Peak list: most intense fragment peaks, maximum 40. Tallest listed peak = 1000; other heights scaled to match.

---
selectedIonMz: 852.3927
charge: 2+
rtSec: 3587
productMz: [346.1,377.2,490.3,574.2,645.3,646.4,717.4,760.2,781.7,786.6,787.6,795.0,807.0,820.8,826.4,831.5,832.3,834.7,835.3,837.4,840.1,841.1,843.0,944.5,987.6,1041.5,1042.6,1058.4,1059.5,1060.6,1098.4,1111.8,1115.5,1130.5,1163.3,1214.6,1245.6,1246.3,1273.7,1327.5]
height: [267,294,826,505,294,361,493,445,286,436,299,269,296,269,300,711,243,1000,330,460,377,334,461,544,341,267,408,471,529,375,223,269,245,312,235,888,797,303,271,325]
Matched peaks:
  377.2 y3
  490.3 y4
  646.4 y6
  717.4 y7
  831.5 y8
  944.5 y9
  1059.5 y10
  1130.5 y11
  1245.6 y12
  346.1 b3
  574.2 b5
  645.3 b6
  760.2 b7
  987.6 b9
  1058.4 b10
  1115.5 b11
  1214.6 b12
  1327.5 b13
  1098.4 b11-NH3
  1041.5 b10-NH3 or y10-H2O
  843.0 parent-H2O++
  1060.6 y10 13C
Best hit: [Gln->pyro-Glu]-QM[Oxidation]SIDADLNAGVIDDK
Probability: 99%
Close rivals: none in contention
Formula: C70H114N18O29S | Monoisotopic mass: 1702.7720 Da | Matched intensity: 61% | Cleavages seen: 11 of 15 | Protein match: Flagellar biosynthesis protein FlhA (flhA, A0AB74QEE4) | Residues: 149-164 | Observed mass: 1702.771 Da

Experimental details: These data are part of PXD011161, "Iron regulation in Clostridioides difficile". The sample derives from Clostridioides difficile 050-P50-2011. Conditions of this sample: material: cells (cytoplasmic proteome); genotype: wild type; treatment: low iron; dose: 0.2 µM iron; time: exponential growth phase; medium: Clostridium difficile minimal medium (CDMM). The protein sample was treated with trypsin for digestion. MS/MS on LTQ Orbitrap Elite, fragmentation by CID. Fragment m/z values are accurate only to about 0.5.